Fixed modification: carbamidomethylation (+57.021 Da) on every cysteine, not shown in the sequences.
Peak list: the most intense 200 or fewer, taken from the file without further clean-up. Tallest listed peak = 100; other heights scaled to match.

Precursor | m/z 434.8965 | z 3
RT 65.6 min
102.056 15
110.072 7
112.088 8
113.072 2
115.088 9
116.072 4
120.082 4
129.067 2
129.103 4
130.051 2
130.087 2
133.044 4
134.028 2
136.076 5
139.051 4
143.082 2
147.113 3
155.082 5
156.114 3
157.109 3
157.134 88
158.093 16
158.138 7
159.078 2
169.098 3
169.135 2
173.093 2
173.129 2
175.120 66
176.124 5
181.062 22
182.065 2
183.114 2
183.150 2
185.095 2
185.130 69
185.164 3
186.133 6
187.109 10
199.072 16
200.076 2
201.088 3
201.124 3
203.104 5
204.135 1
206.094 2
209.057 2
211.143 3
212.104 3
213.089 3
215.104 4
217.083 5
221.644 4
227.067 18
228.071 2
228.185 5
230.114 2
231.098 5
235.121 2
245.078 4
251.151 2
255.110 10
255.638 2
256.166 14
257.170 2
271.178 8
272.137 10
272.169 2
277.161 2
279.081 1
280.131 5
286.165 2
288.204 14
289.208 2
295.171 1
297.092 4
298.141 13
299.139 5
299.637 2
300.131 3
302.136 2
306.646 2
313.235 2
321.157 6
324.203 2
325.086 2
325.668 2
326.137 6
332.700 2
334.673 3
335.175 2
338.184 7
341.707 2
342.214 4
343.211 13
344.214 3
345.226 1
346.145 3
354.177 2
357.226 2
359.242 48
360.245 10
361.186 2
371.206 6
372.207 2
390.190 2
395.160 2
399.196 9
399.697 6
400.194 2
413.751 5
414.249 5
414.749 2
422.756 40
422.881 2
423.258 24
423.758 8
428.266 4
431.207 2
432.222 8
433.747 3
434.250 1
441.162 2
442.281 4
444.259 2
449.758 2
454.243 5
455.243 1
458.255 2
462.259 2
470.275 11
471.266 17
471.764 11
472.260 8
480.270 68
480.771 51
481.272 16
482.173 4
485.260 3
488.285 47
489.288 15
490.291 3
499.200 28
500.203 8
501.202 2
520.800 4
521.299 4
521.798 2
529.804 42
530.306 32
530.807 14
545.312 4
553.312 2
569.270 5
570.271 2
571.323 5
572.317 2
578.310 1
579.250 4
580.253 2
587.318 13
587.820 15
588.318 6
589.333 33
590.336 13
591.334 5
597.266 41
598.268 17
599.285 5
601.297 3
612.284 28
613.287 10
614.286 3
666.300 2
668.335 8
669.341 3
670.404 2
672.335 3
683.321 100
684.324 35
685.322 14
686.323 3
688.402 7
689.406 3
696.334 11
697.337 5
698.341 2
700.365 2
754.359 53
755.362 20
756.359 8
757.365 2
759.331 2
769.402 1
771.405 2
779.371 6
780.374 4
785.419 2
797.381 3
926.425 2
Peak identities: 175.120 = y1, 288.204 = y2, 359.242 = y3, 488.285 = y4, 589.333 = y5, 295.171 = y5(2+), 688.402 = y6, 422.756 = y7(2+), 480.270 = y8(2+), 529.804 = y9(2+), 587.318 = y10(2+), 245.078 = b2, 157.109 = y1-H2O, 158.093 = y1-NH3, 271.178 = y2-NH3, 342.214 = y3-NH3, 470.275 = y4-H2O, 571.323 = y5-H2O, 286.165 = y5-H2O(2+), 413.751 = y7-H2O(2+), 520.800 = y9-H2O(2+), 578.310 = y10-H2O(2+), 227.067 = b2-H2O, 326.137 = b3-H2O, 441.162 = b4-H2O, 597.266 = b5-H2O, 299.139 = b5-H2O(2+), 696.334 = b6-H2O, 797.381 = b7-H2O, 399.196 = b7-H2O(2+), 926.425 = b8-H2O, 102.056 = a1, 217.083 = a2, 157.134 = int AL-CO, 173.093 = int EA-CO, 173.129 = int VT-CO, 183.114 = int VT-H2O, 185.130 = int AL, 187.109 = int N[Deamidated]V-CO, 201.088 = int EA, 201.124 = int VT, 203.104 = int TE-CO, 213.089 = int TE-H2O, 215.104 = int N[Deamidated]V, 231.098 = int TE, 272.137 = int DR, 302.136 = int TEA, 357.226 = int RVT, 371.206 = int VDR, 112.088 = imm(R-NH3), 158.138 = int AL-CO iso1, 176.124 = y1 iso1, 186.133 = int AL iso1, 228.071 = b2-H2O iso1, 289.208 = y2 iso1, 299.637 = b5-H2O(2+) iso1, 360.245 = y3 iso1, 372.207 = int VDR iso1, 399.697 = b7-H2O(2+) iso1, 400.194 = b7-H2O(2+) iso2, 414.249 = y7-H2O(2+) iso1, 414.749 = y7-H2O(2+) iso2, 423.258 = y7(2+) iso1, 423.758 = y7(2+) iso2, 480.771 = y8(2+) iso1, 481.272 = y8(2+) iso2, 489.288 = y4 iso1, 490.291 = y4 iso2, 521.299 = y9-H2O(2+) iso1, 521.798 = y9-H2O(2+) iso2, 530.306 = y9(2+) iso1, 530.807 = y9(2+) iso2, 587.820 = y10(2+) iso1, 588.318 = y10(2+) iso2, 590.336 = y5 iso1, 598.268 = b5-H2O iso1, 689.406 = y6 iso1, 697.337 = b6-H2O iso1, 698.341 = b6-H2O iso2
Possible peptides:
  EN[Deamidated]VDRVTEALR, 0.99
Modifications: deamidation on N2 | Chemical formula: C53H91N17O21 | Precursor mass error: +7.8 ppm | Matched intensity: 59% | Backbone bonds with an ion: 10 of 10 | Protein: Alanine--glyoxylate aminotransferase (AGXT, P21549) | Observed mass: 1301.668 Da

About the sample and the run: Biological source: Homo sapiens. Sample details: method: Q Exactive, LC-MS/MS. Digestion was done with trypsin. The technique used to fragment the peptides was HCD.